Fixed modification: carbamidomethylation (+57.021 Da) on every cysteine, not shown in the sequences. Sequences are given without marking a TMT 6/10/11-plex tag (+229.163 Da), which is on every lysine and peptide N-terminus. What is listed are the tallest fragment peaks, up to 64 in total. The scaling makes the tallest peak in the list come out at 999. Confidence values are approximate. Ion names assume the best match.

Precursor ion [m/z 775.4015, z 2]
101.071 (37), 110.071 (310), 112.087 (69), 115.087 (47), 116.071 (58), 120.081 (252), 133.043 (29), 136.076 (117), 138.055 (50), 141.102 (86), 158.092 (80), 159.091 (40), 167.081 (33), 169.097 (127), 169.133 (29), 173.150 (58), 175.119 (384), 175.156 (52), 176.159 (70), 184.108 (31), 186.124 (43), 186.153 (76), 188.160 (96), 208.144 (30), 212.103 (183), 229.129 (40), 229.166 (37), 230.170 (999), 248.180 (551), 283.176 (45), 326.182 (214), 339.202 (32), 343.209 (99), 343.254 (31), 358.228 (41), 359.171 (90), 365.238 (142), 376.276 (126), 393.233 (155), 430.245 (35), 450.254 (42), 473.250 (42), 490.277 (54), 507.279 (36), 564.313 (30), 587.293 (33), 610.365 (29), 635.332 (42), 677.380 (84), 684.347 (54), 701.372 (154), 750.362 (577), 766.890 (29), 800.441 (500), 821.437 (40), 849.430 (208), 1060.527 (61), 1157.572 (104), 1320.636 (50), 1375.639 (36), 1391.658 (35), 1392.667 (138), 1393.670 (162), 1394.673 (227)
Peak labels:
tag ion: 230.170
b5+: 750.362
y7+: 800.441
y1+: 175.119
imm F: 120.081
y3-NH3+: 326.182
b6+: 849.430
internal PN: 212.103
b1+: 393.233
y6+: 701.372
a1+: 365.238
internal PA: 169.097
imm Y: 136.076
y11+: 1157.572
y3+: 343.209
internal PNF: 359.171
internal PA-CO: 141.102
y1-NH3+: 158.092
imm R-NH3: 112.087
b8+: 1060.527
y6-NH3+: 684.347
y4+: 490.277
b4+: 635.332
y4-NH3+: 473.250
b2+: 450.254
y2-NH3+: 229.129
a6+: 821.437
imm Q: 101.071
b3+: 507.279
y5-NH3+: 587.293
internal PN-CO: 184.108
precursor-NH3++: 766.890
Leading candidate: YGGQDVPNFPAR, probability 99%
Molecular formula: C67[13C]4H105N18[15N]O20
Mass error: -0.2 ppm
Share of listed intensity explained: 65%
Cleavages seen: 9 of 11
Protein match: Filamin A (flna, I3KN85)
Residues: 1144-1155
Species: Oreochromis niloticus
Precursor neutral mass: 1548.788 Da
Order not fixed by the main ion series: P7-N8, P10-A11

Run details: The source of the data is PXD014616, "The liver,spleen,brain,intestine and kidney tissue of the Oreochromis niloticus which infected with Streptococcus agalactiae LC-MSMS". Source species: Oreochromis niloticus niloticus. Sample conditions: fraction: 10. Peptides were generated by digestion with trypsin. Fragmentation by HCD; spectra measured on Q Exactive.